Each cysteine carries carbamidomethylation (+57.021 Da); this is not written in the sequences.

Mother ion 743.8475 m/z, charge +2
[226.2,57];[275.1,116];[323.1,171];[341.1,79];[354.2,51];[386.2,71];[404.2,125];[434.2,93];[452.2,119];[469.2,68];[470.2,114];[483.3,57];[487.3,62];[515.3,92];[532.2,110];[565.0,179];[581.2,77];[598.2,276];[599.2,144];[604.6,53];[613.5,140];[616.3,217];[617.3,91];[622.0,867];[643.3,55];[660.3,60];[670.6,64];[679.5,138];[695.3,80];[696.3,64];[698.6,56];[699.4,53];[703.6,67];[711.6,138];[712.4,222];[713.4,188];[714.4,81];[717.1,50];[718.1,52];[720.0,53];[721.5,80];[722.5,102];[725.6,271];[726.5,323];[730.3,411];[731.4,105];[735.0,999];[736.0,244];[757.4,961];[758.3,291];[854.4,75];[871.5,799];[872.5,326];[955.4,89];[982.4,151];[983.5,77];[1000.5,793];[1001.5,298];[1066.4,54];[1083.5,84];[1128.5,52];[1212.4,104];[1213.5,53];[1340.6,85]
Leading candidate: [+42.0106]-SDNKENPQQEGAK
P(correct): 0.90
Modifications: acetylation on the N-terminus; Chemical formula: C59H95N19O26; Monoisotopic mass: 1485.6696 Da; Intensity explained: 72%; Backbone bonds with an ion: 11 of 12
Annotation:
mz,ion
275.1,y3+
404.2,y4+
532.2,y5+
660.3,y6+
757.4,y7+
871.5,y8+
1000.5,y9+
1128.5,y10+
565.0,y10++
622.0,y11++
679.5,y12++
487.3,b4+
616.3,b5+
730.3,b6+
955.4,b8+
1083.5,b9+
1212.4,b10+
1340.6,b12+
386.2,y4-H2O+
515.3,y5-NH3+
643.3,y6-NH3+
854.4,y8-NH3+
982.4,y9-H2O+
341.1,b3-H2O+
469.2,b4-H2O+
470.2,b4-NH3+
598.2,b5-H2O+
1066.4,b9-NH3+
735.0,p-H2O++
617.3,b5+ iso1
731.4,b6+ iso1
758.3,y7+ iso1
872.5,y8+ iso1
1001.5,y9+ iso1
1213.5,b10+ iso1

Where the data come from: Sample conditions: run type: standard; material: synthetic tryptic peptide pool. The spectra come from Orbitrap Fusion ETD, and fragmentation was by CID. The fragment scans are low resolution (about ±0.5 m/z). Source: synthetic peptides.